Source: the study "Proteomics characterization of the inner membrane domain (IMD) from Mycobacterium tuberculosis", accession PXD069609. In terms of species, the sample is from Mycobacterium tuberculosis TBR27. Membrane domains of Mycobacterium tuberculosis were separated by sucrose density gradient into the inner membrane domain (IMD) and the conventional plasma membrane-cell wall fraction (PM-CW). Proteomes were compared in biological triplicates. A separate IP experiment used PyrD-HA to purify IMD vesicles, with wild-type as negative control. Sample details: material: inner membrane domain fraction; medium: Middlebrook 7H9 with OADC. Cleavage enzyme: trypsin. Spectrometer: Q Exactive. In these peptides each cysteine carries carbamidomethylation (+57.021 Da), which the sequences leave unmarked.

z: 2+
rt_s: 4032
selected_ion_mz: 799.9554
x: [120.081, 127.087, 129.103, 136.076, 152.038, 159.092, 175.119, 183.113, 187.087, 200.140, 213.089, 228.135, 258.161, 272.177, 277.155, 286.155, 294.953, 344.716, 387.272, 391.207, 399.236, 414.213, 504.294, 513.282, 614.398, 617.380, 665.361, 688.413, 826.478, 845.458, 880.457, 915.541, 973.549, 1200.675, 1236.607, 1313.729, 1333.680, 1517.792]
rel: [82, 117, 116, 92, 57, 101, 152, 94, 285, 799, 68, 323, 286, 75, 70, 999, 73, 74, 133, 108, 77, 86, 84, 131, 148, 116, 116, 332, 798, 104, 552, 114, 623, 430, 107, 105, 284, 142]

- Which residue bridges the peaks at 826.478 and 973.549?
  The gap amounts to 147.071; the matching residue is phenylalanine (F) at residue mass 147.068.

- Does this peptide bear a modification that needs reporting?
  No modification to report.

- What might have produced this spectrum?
  * VWINIFPDRPLTK	almost certain, 99%

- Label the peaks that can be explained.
  286.155 b2, 200.140 internal IN-CO, 826.478 y7, 973.549 y8, 1200.675 y10, 228.135 internal IN, 258.161 a2, 614.398 y5, 513.282 b4, 129.103 y1-H2O, 159.092 imm(W), 414.213 internal WIN, 120.081 imm(F), 399.236 b3, 213.089 internal PD